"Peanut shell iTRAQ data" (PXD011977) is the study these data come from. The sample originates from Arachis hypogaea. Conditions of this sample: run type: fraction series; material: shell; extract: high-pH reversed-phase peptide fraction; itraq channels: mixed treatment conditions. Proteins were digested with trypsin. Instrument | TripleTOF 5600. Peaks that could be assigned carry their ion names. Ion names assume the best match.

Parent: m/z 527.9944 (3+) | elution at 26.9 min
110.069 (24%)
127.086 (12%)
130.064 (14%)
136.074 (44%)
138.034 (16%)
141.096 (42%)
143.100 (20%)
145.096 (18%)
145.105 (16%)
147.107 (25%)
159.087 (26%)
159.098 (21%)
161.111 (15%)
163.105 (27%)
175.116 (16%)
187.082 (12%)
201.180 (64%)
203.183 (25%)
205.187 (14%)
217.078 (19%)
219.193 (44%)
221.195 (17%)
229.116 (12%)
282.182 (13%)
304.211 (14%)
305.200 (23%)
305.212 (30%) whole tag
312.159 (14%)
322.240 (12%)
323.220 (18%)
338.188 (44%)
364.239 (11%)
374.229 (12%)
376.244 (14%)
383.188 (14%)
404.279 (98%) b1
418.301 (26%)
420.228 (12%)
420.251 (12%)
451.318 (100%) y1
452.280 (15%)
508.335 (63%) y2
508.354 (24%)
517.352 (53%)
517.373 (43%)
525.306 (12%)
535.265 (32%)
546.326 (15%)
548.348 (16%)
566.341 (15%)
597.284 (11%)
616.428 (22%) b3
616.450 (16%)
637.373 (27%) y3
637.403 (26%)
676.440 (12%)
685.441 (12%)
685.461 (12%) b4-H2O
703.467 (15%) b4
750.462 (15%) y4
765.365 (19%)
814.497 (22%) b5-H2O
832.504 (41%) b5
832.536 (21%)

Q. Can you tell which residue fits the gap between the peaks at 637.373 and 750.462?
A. Gap 113.089: leucine or isoleucine (L/I), residue mass 113.084.

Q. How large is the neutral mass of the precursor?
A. Using (m/z − 1.00728) × 3, the mass is 1580.961 Da.

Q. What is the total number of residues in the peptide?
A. 9 amino acid residues.

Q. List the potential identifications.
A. [+304.2054]-VLVSELEGK[+304.2054]
Confidence in the match: 99%